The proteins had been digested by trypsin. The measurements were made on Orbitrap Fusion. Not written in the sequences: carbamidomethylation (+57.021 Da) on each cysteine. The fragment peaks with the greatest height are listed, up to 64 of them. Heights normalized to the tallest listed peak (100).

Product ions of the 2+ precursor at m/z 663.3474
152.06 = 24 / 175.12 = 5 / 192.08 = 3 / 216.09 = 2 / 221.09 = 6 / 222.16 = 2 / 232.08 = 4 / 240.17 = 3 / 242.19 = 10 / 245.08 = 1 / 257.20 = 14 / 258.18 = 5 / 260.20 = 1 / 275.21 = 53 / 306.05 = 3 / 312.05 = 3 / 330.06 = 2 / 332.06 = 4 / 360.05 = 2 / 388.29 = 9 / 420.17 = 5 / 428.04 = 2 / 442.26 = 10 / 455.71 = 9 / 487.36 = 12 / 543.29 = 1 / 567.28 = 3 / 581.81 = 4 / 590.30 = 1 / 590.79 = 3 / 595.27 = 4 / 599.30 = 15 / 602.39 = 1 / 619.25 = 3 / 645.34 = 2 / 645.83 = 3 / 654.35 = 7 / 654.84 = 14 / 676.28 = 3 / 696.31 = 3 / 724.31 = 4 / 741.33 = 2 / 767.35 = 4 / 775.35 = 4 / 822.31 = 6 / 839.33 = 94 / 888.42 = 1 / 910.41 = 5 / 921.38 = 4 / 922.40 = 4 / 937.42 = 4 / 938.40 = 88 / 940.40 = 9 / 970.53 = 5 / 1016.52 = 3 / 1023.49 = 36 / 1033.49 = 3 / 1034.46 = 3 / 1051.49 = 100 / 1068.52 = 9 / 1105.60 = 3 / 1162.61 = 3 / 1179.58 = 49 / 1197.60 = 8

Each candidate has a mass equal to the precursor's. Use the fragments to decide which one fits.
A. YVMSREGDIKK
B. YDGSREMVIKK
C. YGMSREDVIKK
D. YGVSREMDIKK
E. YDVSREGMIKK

Answer: C

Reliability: almost certain
Fragment assignments: 275.21 y2 | 388.29 y3 | 487.36 y4 | 602.39 y5 | 1105.60 y9 | 581.81 y10++ | 221.09 b2 | 595.27 b5 | 724.31 b6 | 839.33 b7 | 420.17 b7++ | 938.40 b8 | 1051.49 b9 | 1179.58 b10 | 590.30 b10++ | 257.20 y2-H2O | 258.18 y2-NH3 | 822.31 b7-NH3 | 921.38 b8-NH3 | 1034.46 b9-NH3 | 696.31 a6 | 910.41 a8 | 1023.49 a9 | 654.35 p-H2O++ | 242.19 internal IK | 245.08 internal ED